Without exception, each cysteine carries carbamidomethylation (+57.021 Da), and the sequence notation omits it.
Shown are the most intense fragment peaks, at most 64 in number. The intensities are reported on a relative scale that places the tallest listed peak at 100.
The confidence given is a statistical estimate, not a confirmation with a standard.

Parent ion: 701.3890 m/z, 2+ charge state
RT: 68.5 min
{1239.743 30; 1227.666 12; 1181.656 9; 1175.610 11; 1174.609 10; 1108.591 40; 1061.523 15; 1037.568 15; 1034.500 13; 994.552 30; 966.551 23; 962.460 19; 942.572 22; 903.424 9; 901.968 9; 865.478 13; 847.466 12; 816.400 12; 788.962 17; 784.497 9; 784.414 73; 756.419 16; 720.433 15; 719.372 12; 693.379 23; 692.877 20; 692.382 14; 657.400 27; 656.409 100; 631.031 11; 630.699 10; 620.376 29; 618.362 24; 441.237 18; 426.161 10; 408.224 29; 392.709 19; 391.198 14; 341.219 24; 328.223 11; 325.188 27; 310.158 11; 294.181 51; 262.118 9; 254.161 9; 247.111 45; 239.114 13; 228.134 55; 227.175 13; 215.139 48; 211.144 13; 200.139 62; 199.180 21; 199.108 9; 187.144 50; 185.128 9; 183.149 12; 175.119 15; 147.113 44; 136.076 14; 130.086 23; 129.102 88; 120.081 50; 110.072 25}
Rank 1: RPGLTMQPLNFK (prob. 99%)
Modified residues: none
Theoretical neutral mass: 1400.7598 Da
Explained intensity: 42%
Backbone bonds with an ion: 6 of 11
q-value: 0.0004
Protein match: Pyruvate carboxylase (A0A0F7SPN6)
Location: 996-1007
Observed mass: 1400.763 Da
Order not fixed by the main ion series: R1-P2, G3-Q7
Fragment annotation: 147.113: y1 | 294.181: y2 | 408.224: y3 | 618.362: y5 | 254.161: b2 | 784.414: b7 | 392.709: b7++ | 441.237: b8++ | 994.552: b9 | 1108.591: b10 | 129.102: y1-H2O | 130.086: y1-NH3 | 391.198: y3-NH3 | 1227.666: y11-H2O | 756.419: a7 | 966.551: a9 | 692.382: prec-H2O++ | 692.877: prec-NH3++ | 325.188: internal PLN | 120.081: imm. F | 693.379: prec-NH3++ M+1
Probably co-isolated: TLLAEHSLPTVGTKPVITAR [z=3] - 175.119: y1 | 215.139: b2 | 328.223: b3 | 656.409: y6 | 865.478: b8 | 942.572: y9 | 1239.743: y12

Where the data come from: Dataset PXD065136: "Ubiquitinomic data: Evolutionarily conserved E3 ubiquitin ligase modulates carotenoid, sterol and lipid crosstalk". The origin of the sample is Phaffia rhodozyma. Digest: trypsin. The peptide ions were fragmented by HCD; the mass spectrometer was Q Exactive HF-X.